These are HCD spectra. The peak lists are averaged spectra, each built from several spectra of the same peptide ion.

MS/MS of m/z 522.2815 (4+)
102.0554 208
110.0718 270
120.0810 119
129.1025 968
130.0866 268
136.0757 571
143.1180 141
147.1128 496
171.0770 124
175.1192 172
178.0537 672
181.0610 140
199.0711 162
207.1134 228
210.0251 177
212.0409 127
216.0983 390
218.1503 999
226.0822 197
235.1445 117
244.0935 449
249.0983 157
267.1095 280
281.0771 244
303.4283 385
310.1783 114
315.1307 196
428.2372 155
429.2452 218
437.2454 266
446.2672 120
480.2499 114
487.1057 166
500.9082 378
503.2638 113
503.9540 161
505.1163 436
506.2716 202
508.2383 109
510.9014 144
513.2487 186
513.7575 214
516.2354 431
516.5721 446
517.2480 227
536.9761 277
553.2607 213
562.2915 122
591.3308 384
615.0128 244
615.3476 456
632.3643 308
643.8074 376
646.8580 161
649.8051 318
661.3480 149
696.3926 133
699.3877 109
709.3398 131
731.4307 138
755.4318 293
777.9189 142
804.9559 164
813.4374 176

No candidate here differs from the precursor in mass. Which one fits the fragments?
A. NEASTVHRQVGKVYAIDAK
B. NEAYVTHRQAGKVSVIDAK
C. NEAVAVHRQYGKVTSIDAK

The answer is B, NEAYVTHRQAGKVSVIDAK. b and y ions matched in the spectrum: 7 for A, 13 for B and 8 for C.

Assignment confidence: firm, 99%
Peak labels: imm(E) (102.0554); imm(H) (110.0718); y1-H2O (129.1025); y1-NH3 (130.0866); imm(Y) (136.0757); y1 (147.1128); a2 (216.0983); y2 (218.1503); b2-H2O (226.0822); b2 (244.0935); b3 (315.1307); y4 (446.2672); y14^3 (503.9540); y15^3 (536.9761); y16^3 (591.3308); y17^3 (615.0128); y17^3 isotope (615.3476); y6 (632.3643); y13-NH3^2 (696.3926); y7 (731.4307); y14^2 (755.4318); y15^2 (804.9559)